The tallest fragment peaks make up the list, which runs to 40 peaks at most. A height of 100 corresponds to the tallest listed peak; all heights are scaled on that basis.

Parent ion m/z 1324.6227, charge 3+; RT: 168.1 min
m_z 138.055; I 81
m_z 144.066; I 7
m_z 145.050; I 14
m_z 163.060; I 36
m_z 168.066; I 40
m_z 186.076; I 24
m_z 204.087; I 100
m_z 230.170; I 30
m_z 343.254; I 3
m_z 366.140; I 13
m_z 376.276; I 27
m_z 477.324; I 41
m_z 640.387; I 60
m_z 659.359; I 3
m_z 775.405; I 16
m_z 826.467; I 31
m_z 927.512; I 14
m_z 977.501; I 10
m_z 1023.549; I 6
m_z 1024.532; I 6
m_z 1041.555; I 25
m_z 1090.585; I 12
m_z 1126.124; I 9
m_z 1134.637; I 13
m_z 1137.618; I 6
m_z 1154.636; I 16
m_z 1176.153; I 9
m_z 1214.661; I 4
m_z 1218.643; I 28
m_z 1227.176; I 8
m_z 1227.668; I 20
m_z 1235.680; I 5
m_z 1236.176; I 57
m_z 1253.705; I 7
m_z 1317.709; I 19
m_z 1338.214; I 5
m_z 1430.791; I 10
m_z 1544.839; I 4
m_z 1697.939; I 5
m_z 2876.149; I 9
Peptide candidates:
1. [TMT6plex]-LN[Glycan:HexNAc2Hex8]DTTLQVLNTWYTK[TMT6plex] selected as M+1 (confidence 90%)
Modified residues: a TMT 6/10/11-plex tag on the N-terminus, an N-glycan of composition HexNAc2Hex8 on N2 and a TMT 6/10/11-plex tag on K15 | Molecular formula: C162[13C]8H274N24[15N]2O80 | Matched intensity: 73% | Protein match: Olfactomedin-4 (OLFM4, Q6UX06) | Protein positions: 410-424 | Order not fixed by the main ion series: N2-Q7
Peak annotations:
m_z 138.055; I 81; label HexNAc fragment
m_z 144.066; I 7; label HexNAc fragment
m_z 145.050; I 14; label none
m_z 163.060; I 36; label none
m_z 168.066; I 40; label HexNAc-2H2O
m_z 186.076; I 24; label HexNAc-H2O
m_z 204.087; I 100; label HexNAc
m_z 230.170; I 30; label intact tag
m_z 343.254; I 3; label b1
m_z 366.140; I 13; label HexHexNAc
m_z 376.276; I 27; label y1
m_z 477.324; I 41; label y2
m_z 640.387; I 60; label y3
m_z 659.359; I 3; label none
m_z 775.405; I 16; label none
m_z 826.467; I 31; label y4
m_z 927.512; I 14; label y5
m_z 977.501; I 10; label none
m_z 1023.549; I 6; label y6-18
m_z 1024.532; I 6; label y6-17
m_z 1041.555; I 25; label y6
m_z 1090.585; I 12; label none
m_z 1126.124; I 9; label none
m_z 1134.637; I 13; label Y0^2
m_z 1137.618; I 6; label y7-17
m_z 1154.636; I 16; label y7
m_z 1176.153; I 9; label none
m_z 1214.661; I 4; label none
m_z 1218.643; I 28; label none
m_z 1227.176; I 8; label none
m_z 1227.668; I 20; label none
m_z 1235.680; I 5; label none
m_z 1236.176; I 57; label Y1^2
m_z 1253.705; I 7; label y8
m_z 1317.709; I 19; label none
m_z 1338.214; I 5; label none
m_z 1430.791; I 10; label none
m_z 1544.839; I 4; label none
m_z 1697.939; I 5; label none
m_z 2876.149; I 9; label none

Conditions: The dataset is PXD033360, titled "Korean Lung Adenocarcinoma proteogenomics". The biological source of the sample is Homo sapiens. The sample was digested using trypsin. Mass spectrometer Q Exactive, fragmentation HCD.